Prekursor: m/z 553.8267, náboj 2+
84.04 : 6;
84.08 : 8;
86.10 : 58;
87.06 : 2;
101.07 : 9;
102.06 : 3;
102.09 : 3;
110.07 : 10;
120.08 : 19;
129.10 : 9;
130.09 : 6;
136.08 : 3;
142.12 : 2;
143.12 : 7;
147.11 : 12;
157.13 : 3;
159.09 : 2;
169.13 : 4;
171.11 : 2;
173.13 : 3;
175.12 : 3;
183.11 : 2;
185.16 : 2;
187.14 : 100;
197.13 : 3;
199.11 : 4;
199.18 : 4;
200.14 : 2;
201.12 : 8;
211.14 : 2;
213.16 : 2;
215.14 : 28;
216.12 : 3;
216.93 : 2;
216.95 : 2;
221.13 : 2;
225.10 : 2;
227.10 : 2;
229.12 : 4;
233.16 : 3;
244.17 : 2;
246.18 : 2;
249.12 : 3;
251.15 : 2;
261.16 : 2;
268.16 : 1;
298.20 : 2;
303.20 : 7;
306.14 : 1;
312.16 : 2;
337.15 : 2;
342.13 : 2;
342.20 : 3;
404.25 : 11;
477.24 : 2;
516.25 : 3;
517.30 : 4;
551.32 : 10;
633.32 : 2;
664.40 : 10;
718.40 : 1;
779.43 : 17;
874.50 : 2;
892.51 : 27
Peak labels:
84.08 → K-NH3 immonium
86.10 → L/I immonium
120.08 → F immonium
129.10 → y1-H2O
130.09 → y1-NH3
147.11 → y1
187.14 → a2
197.13 → b2-H2O
201.12 → LD-CO internal
215.14 → b2
221.13 → FT-CO internal
229.12 → LD internal
233.16 → IF-CO internal
246.18 → y2
249.12 → FT internal
261.16 → IF internal
303.20 → y3
306.14 → FTG internal
342.20 → LLD internal
404.25 → y4
477.24 → DIFT internal
551.32 → y5
664.40 → y6
779.43 → y7
874.50 → y8-H2O
892.51 → y8
Sequence: TLLDIFTGVK 0.99
Modifications: none | Theoretical neutral mass: 1105.6383 Da | Precursor error: +0.5 ppm | Bonds covered: 8 of 9 | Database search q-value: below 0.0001 | Protein's organism: Danio rerio | Neutral mass: 1105.639 Da

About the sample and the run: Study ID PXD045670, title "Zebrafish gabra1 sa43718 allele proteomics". Taxonomy: Danio rerio. Conditions of this sample: material: whole brain homogenate. The protease used was trypsin. Mass spectrometer: Q Exactive.